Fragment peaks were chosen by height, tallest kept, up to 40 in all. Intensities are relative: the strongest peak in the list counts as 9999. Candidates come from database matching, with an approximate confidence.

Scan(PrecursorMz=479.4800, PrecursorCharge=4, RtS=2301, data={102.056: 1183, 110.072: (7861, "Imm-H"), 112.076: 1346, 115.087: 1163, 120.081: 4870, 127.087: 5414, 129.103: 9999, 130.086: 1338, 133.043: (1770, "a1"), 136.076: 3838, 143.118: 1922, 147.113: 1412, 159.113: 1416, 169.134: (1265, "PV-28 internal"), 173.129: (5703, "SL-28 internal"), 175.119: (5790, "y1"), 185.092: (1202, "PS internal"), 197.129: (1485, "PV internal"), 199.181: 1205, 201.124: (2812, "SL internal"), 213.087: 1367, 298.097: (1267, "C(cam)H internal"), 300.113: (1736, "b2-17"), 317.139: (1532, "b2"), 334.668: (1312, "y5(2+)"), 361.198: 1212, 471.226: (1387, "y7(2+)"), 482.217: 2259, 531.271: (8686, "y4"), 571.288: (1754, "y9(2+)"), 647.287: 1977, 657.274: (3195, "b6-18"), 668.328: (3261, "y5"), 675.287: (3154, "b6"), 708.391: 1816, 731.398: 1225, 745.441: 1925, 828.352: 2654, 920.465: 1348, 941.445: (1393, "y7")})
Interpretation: C(cam)RPSSSVSLLC(cam)HPVC(cam)R
How sure: 99%
Other candidates: none found
Mods: carbamidomethylation on C1, carbamidomethylation on C11 and carbamidomethylation on C15
Molecular formula: C77H131N27O24S3
Monoisotopic mass: 1913.9022 Da
Protein: Keratin-associated protein 10-11 (KRTAP10-11, P60412)
Observed mass: 1913.891 Da

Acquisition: Source species: Homo sapiens. Sample conditions: material: peripheral blood mononuclear cells; treatment: inflammatory stimulation; extract: nuclear proteins; method: Q Exactive LC-MS/MS. These are HCD spectra.